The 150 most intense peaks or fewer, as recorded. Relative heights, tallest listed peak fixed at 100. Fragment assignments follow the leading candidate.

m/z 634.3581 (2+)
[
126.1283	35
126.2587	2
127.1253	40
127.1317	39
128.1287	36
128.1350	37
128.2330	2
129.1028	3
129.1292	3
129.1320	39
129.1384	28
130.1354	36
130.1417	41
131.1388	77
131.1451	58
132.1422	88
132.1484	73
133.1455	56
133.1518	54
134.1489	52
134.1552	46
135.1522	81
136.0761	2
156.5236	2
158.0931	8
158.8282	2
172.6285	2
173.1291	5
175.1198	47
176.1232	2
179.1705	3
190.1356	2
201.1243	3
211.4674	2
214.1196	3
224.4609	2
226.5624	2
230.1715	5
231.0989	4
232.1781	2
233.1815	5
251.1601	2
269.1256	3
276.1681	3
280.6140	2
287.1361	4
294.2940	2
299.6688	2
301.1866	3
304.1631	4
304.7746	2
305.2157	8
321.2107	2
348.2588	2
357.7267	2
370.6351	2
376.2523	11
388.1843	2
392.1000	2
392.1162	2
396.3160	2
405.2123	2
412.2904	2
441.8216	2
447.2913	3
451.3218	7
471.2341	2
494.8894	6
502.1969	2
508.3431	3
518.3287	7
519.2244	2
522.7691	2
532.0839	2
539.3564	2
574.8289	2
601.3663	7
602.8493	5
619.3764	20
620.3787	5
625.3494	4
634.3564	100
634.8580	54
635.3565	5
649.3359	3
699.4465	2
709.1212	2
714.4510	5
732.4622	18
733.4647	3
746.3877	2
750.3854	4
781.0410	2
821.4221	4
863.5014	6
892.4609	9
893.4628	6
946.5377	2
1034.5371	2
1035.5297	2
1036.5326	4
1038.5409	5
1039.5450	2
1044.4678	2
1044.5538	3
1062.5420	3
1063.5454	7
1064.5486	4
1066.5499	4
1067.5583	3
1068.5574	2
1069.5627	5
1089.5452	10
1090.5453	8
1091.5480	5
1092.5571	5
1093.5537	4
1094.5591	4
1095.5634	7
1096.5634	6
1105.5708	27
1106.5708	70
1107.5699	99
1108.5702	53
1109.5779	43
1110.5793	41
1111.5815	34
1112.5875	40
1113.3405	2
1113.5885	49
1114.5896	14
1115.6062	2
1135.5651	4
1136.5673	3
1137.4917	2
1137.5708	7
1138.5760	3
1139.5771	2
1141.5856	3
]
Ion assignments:
mz,ion
175.1198,y1 +R
304.1631,y2 +E
405.2123,y3 +T
649.3359,y5 +LM
750.3854,y6 +T
821.4221,y7 +A
892.4609,y8 +A
376.2523,b1 +[TMTpro]-A
447.2913,b2 +A
518.3287,b3 +A
619.3764,b4 +T
732.4622,b5 +L
863.5014,b6 +M
158.0931,y1-NH3
287.1361,y2-NH3
388.1843,y3-NH3
519.2244,y4-NH3
601.3663,b4-H2O
714.4510,b5-H2O
946.5377,b7-H2O
348.2588,a1
625.3494,precursor-H2O(2+)
634.3564,precursor(2+)
305.2157,intact tag
126.1283,tag reporter
127.1253,tag reporter
127.1317,tag reporter
128.1287,tag reporter
128.1350,tag reporter
129.1292,tag reporter
129.1320,tag reporter
129.1384,tag reporter
130.1354,tag reporter
130.1417,tag reporter
131.1388,tag reporter
131.1451,tag reporter
132.1422,tag reporter
132.1484,tag reporter
133.1455,tag reporter
133.1518,tag reporter
134.1489,tag reporter
134.1552,tag reporter
135.1522,tag reporter
176.1232,y1 M+1
620.3787,b4 M+1
634.8580,precursor(2+) M+1
635.3565,precursor(2+) M+2
733.4647,b5 M+1
893.4628,y8 M+1
Interpretation: [TMTpro]-AAATLMTER - very strong
Formula: C47[13C]7H95N13[15N]2O17S
Calculated mass: 1266.6927 Da
Mass error: +7.1 ppm
Explained intensity: 64%
Bond coverage: 8 of 8
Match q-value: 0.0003
Source protein: Band 3 anion transport protein (Slc4a1, P04919)
Residues: 297-305
Measured neutral mass: 1266.702 Da
Order not fixed by the main ion series: none

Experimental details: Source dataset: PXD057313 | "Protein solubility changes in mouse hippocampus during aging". The sample was obtained from Mus musculus. The study examines how protein solubility changes in the mouse hippocampus during aging, profiling soluble and insoluble protein fractions. Samples from different ages and fractions were labelled with 18-plex TMT, pooled, and fractionated by basic pH reverse phase chromatography, so each run holds all conditions. Conditions of this sample: run type: fraction series; material: hippocampus; fraction: 40. Cleavage enzyme: trypsin. Fragment spectra were generated by HCD and measured on Orbitrap Exploris 480.